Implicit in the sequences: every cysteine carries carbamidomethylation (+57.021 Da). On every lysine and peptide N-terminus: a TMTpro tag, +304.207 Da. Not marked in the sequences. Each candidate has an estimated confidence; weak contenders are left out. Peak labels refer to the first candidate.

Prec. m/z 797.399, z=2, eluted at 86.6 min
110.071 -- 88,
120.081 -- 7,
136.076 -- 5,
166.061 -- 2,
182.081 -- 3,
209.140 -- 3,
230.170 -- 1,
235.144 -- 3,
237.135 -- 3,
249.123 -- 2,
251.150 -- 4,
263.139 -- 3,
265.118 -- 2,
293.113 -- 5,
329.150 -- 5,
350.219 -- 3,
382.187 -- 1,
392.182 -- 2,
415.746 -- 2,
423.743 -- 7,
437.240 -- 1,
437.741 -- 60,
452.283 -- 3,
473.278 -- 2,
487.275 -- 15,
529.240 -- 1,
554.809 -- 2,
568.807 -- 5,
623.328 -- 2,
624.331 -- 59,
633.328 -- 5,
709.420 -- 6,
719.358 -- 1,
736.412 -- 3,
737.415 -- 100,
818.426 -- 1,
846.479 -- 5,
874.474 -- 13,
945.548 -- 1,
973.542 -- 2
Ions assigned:
* 182.08 = y1
* 329.15 = y2
* 452.28 = b1
* 624.33 = b3
* 737.42 = b4
* 874.47 = b5
* 437.74 = b5 2+
* 973.54 = b6
* 487.28 = b6 2+
* 568.81 = b7 2+
* 633.33 = b8 2+
* 709.42 = a4
* 846.48 = a5
* 945.55 = a6
* 209.14 = internal HV-CO
* 235.14 = internal VY-CO
* 237.14 = internal HV
* 251.15 = internal IH
* 263.14 = internal VY
* 265.12 = internal YE-CO
* 293.11 = internal YE
* 350.22 = internal IHV
* 392.18 = internal VYE
* 529.24 = internal HVYE
* 110.07 = imm(H)
* 120.08 = imm(F)
* 136.08 = imm(Y)
First choice: FGDIHVYEFY
Confidence in the match: 99%
Alternatives: none close
Modifications: only the fixed ones; Formula: C72[13C]7H105N13[15N]2O20; Calculated mass: 1592.7836 Da; Explained intensity: 94%; Bond coverage: 8 of 9; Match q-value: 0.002; Protein's organism: Mus musculus; Precursor neutral mass: 1592.783 Da

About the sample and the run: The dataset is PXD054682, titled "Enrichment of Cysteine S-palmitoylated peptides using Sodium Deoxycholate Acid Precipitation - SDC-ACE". Species listed for the study: Acyrthosiphon pisum and Mus musculus. Recorded for this sample: material: tissue membrane protein fraction (pooled TMT mix of six tissues); tmt channels: kidney, heart, brain, liver, brown adipose tissue, white adipose tissue (2 replicates each), tissue mixture; extract: SDC-ACE enriched de-palmitoylated peptides; method: TMTpro labelling, high pH RP fractionation, Orbitrap Exploris 480, HCD; fraction: high pH fraction 05. Enzyme: trypsin. The technique used to fragment the peptides was HCD.